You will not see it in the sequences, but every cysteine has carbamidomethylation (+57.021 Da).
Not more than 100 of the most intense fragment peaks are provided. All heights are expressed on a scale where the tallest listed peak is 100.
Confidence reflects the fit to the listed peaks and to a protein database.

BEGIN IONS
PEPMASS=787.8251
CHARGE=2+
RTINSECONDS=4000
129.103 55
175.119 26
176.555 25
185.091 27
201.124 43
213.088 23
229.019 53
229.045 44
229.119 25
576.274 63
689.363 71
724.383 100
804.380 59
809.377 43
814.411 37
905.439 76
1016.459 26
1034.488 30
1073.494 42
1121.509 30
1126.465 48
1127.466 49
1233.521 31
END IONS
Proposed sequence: PDECGSDYISEFR [99%]
Modifications: only the fixed ones
Molecular formula: C66H95N17O26S
Precursor mass error: +0.1 ppm
Explained intensity: 18%
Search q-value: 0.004
Species: Homo sapiens
Peptide ends: one end was not made by the enzyme
Order not fixed by the main ion series: P1-D2, G5-D7, Y8-F12
Assigned peaks:
m/z 1073.494: y9
m/z 814.411: y6
m/z 1233.521: y10
m/z 185.091: a2
m/z 175.119: y1
m/z 213.088: b2

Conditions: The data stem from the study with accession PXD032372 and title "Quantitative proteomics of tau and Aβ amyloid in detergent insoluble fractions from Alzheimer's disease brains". The biological material was derived from Homo sapiens. Experimental condition: material: frontal cortex; clinical group: Alzheimer's disease. Digest: trypsin. Fragment spectra were generated by HCD and measured on Orbitrap Eclipse.